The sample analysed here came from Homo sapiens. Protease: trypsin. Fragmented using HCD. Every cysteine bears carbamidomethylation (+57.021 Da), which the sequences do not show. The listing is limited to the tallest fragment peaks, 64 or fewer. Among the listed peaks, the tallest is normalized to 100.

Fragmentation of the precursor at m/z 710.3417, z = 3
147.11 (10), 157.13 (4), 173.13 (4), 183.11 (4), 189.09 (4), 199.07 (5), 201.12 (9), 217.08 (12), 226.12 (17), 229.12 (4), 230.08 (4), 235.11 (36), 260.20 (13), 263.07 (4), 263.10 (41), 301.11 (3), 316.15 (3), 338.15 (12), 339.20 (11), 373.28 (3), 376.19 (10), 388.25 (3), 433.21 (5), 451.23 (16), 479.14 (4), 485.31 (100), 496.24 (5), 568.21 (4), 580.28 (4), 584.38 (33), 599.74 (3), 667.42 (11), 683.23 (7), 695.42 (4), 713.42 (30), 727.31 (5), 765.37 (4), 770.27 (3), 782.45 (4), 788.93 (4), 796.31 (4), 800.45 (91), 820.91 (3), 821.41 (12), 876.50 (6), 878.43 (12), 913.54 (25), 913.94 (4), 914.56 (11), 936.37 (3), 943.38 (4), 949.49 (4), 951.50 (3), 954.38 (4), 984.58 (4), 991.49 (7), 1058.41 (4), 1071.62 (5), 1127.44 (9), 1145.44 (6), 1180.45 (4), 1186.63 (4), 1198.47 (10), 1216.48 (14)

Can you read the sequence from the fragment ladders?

Precursor m/z 710.3417 at 3+ works out to 2128.003 Da neutral mass.

Reading the y ions from the C-terminus, with water plus a proton (19.018) as the start:
y1 147.11: +128.09 = K
y2 260.20: +113.09 = L/I
y3 388.25: +128.05 = Q
y4 485.31: +97.06 = P
y5 584.38: +99.07 = V
y6 713.42: +129.04 = E
y7 800.45: +87.03 = S
y8 913.54: +113.09 = L/I
y9 984.58: +71.04 = A
y10 1071.62: +87.04 = S
y11 1186.63: +115.01 = D
Between the last y ion and the whole peptide (MH+): 942.38 = unidentified residues

The b ions, taken from the N-terminus, build up from a proton (1.007):
b2 263.10: +262.09 = a gap that may be D + F, or M + M (this step gives no order)
b3 376.19: +113.09 = L/I
b4 433.21: +57.02 = G
b5 580.28: +147.07 = F
b6 727.31: +147.03 = M(+15.99)
b8 943.38: +216.07 = a gap that may be D + T, or E + S (this step gives no order)
b9 1058.41: +115.03 = D
b10 1145.44: +87.03 = S
b11 1216.48: +71.04 = A

Result: [262.09 Da]LGFM(+15.99)[216.07 Da]DSALSEVPQLK, incomplete where a mass is shown. I and L are not distinguished.

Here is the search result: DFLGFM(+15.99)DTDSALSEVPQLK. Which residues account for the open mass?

The gap of 262.09 is DF, calculated 262.095.
The gap of 216.07 is DT, calculated 216.075.
Calculated mass 2128.003 Da; observed 2128.003 Da.

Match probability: 99%
Peak assignments: 147.11 = y1; 173.13 = LS-CO internal; 183.11 = LS-H2O internal; 189.09 = DT-CO internal; 199.07 = DT-H2O internal; 201.12 = LS internal; 217.08 = DT internal; 226.12 = PQ internal; 229.12 = EV internal; 235.11 = a2; 260.20 = y2; 263.07 = M(+15.99)D internal; 263.10 = b2; 316.15 = SEV internal; 339.20 = PQL internal; 376.19 = b3; 388.25 = y3; 433.21 = b4; 479.14 = M(+15.99)DTD internal; 485.31 = y4; 580.28 = b5; 584.38 = y5; 713.42 = y6; 727.31 = b6; 782.45 = y7-H2O; 800.45 = y7; 913.54 = y8; 943.38 = b8; 984.58 = y9; 1058.41 = b9; 1071.62 = y10; 1127.44 = b10-H2O; 1145.44 = b10; 1186.63 = y11; 1198.47 = b11-H2O; 1216.48 = b11